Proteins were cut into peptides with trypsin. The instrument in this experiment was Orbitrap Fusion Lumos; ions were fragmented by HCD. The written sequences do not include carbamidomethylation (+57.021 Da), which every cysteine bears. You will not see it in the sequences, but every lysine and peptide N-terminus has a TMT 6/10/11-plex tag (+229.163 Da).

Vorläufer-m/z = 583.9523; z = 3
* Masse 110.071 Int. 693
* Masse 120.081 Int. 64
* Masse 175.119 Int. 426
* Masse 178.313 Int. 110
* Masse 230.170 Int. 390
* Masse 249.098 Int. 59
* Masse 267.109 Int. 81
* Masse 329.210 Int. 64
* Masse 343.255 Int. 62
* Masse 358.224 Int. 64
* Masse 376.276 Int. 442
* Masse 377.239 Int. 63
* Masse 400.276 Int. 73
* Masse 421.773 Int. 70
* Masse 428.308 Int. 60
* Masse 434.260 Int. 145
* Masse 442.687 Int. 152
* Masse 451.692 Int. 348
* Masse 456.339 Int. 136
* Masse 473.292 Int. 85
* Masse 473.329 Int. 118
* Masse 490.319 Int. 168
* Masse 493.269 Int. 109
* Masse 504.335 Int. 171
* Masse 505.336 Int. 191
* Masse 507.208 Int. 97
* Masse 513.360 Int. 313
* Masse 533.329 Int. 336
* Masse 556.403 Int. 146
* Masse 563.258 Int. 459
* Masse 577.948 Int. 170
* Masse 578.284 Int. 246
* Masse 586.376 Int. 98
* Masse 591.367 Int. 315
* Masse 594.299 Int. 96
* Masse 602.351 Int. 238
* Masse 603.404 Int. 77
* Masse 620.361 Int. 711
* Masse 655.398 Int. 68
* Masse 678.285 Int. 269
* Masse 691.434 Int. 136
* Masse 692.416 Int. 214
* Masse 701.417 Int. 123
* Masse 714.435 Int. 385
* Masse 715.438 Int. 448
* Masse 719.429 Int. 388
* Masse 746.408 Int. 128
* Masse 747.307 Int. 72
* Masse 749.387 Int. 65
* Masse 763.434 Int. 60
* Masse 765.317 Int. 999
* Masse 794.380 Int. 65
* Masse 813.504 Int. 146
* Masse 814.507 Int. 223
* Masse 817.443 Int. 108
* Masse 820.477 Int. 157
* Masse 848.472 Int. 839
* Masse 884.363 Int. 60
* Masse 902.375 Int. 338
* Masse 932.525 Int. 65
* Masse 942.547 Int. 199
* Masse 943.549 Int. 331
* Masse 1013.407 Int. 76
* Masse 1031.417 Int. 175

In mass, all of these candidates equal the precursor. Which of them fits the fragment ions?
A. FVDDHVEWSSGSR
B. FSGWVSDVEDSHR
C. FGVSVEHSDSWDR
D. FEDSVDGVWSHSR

Pick C, FGVSVEHSDSWDR. The matched b and y ions number 2 for A, 2 for B, 15 for C and 2 for D.

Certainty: 99%
Explained peaks: Imm-H = 110.071 | Imm-F = 120.081 | y1 = 175.119 | tag ion = 230.170 | EH-H2O internal = 249.098 | EH internal = 267.109 | b1 = 377.239 | b2 = 434.260 | y7-H2O²⁺ = 442.687 | y7²⁺ = 451.692 | b7²⁺ = 493.269 | a3 = 505.336 | y8-H2O²⁺ = 507.208 | b3 = 533.329 | y4 = 563.258 | precursor-H2O³⁺ = 577.948 | precursor-H2O³⁺ iso1 = 578.284 | b9²⁺ = 594.299 | b4-H2O = 602.351 | b4 = 620.361 | y5 = 678.285 | a5 = 691.434 | b5-H2O = 701.417 | b5 = 719.429 | y6-H2O = 747.307 | y6 = 765.317 | a6 = 820.477 | b6 = 848.472 | y7-H2O = 884.363 | y7 = 902.375 | y8-H2O = 1013.407 | y8 = 1031.417